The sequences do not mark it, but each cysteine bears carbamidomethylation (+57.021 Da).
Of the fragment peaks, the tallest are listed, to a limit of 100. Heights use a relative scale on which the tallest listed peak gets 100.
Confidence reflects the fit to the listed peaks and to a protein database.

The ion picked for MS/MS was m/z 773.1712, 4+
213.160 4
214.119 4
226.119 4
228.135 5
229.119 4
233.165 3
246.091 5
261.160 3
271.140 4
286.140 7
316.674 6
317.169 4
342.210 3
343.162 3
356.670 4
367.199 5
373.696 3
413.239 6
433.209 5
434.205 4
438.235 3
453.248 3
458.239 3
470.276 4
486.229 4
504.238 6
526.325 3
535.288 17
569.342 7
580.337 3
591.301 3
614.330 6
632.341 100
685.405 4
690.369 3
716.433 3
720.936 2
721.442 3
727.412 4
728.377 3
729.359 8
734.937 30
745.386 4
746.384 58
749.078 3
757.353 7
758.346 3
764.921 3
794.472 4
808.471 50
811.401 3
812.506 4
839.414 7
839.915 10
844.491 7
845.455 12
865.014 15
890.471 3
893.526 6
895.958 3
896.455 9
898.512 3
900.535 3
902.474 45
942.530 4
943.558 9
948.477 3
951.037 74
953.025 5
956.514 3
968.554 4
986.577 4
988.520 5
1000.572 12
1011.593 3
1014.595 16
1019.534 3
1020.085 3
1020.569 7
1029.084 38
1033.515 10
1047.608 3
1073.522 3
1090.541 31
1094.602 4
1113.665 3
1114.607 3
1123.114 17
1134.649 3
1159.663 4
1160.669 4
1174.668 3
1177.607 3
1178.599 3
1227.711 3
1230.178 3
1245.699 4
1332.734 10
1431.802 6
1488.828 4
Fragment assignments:
| m/z | ion |
|---|---|
| 367.20 | y(3)+ +GYK |
| 438.24 | y(4)+ +A |
| 535.29 | y(5)+ +P |
| 632.34 | y(6)+ +P |
| 316.67 | y(6)++ |
| 746.38 | y(7)+ +N |
| 373.70 | y(7)++ |
| 845.46 | y(8)+ +V |
| 902.47 | y(9)+ +G |
| 1033.52 | y(10)+ +M |
| 1090.54 | y(11)+ +G |
| 811.40 | y(16)++ |
| 470.28 | b(4)+ |
| 569.34 | b(5)+ +V |
| 727.41 | b(7)+ +SA |
| 890.47 | b(8)+ +Y |
| 1159.66 | b(10)+ +IR |
| 580.34 | b(10)++ |
| 685.41 | b(12)++ +PL |
| 734.94 | b(13)++ +V |
| 808.47 | b(14)++ +F |
| 865.01 | b(15)++ +I |
| 893.53 | b(16)++ +G |
| 951.04 | b(17)++ +D |
| 1000.57 | b(18)++ +V |
| 1029.08 | b(19)++ +G |
| 1094.60 | b(20)++ +M |
| 1123.11 | b(21)++ +G |
| 749.08 | b(21)+++ |
| 729.36 | y(7)-NH3+ |
| 226.12 | b(2)-NH3+ |
| 453.25 | b(4)-NH3+ |
| 942.53 | b(17)-NH3++ |
| 1020.09 | b(19)-H2O++ |
| 1020.57 | b(19)-NH3++ |
| 1114.61 | b(21)-NH3++ |
| 213.16 | int(LV) |
| 214.12 | int(VN) |
| 228.14 | int(NL) |
| 233.17 | int(FI-CO) |
| 246.09 | int(GMG) |
| 261.16 | int(FI) |
| 271.14 | int(GVN) |
| 286.14 | int(IGD) |
| 433.21 | int(FIGD) |
| 486.23 | int(PPAGY) |
| 1160.67 | b(10)+ 13C |
Suggested sequence: KNNLVSAYIRPLVFIGDVGMGVNPPAGYK - 0.99
Mods: none
Formula: C142H225N37O38S
Error: +0.8 ppm
Intensity explained: 73%
Bond coverage: 20 of 28
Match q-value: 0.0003
Source protein: Branched-chain-amino-acid aminotransferase (ilvE, A0A6L9JM50)
Residues: 88-116
Measured neutral mass: 3088.656 Da

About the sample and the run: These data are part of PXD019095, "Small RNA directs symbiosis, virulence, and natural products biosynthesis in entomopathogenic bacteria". Species sampled: Photorhabdus laumondii. The protein sample was treated with trypsin for digestion. Analysis was carried out on Q Exactive.